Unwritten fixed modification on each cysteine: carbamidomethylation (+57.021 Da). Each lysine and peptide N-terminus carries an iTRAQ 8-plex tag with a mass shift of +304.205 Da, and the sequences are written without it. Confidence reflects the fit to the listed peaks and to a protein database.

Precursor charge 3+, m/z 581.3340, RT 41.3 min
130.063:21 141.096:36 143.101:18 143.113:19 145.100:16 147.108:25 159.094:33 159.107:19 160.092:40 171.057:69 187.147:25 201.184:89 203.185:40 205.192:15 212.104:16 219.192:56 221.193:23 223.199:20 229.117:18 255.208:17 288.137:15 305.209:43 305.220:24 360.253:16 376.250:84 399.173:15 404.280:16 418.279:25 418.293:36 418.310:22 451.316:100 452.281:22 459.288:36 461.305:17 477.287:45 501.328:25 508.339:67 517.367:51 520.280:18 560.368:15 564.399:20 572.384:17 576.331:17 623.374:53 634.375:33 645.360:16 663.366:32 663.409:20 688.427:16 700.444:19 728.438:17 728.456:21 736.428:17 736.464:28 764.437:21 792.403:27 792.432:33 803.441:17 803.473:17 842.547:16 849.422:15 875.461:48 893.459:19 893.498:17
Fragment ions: 451.316 = y1 +K, 508.339 = y2 +G, 623.374 = y3 +D, 736.464 = y4 +L, 376.250 = b1 +A, 663.366 = b3 +TW, 792.432 = b4 +E, 893.459 = b5 +T, 459.288 = b2-H2O, 645.360 = b3-H2O, 875.461 = b5-H2O, 159.094 = immonium W
Peptide: ATWETILDGK 99%
Mods: only the fixed ones
Elemental formula: C65[13C]14H128N18[15N]2O23
Precursor mass error: -4.0 ppm
Share of listed intensity explained: 29%
Cleavages seen: 8 of 9
Source protein: Polycomb protein Suz12 (Suz12, Q80U70)
Neutral mass: 1740.980 Da
Stretches of unproven order: T2-W3

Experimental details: This sample is of Mus musculus origin. Experimental condition: material: cultured fibroblast cells; time: 24 h treatment; medium: DMEM with 10% fetal bovine serum; mixed in run: normal NIH-3T3 and Ras-transformed NIH-3T3 cells treated with vehicle (DMSO), geldanamycin, PU-H71 or pochoxime A. Digestion: trypsin. Data were collected on TripleTOF 5600.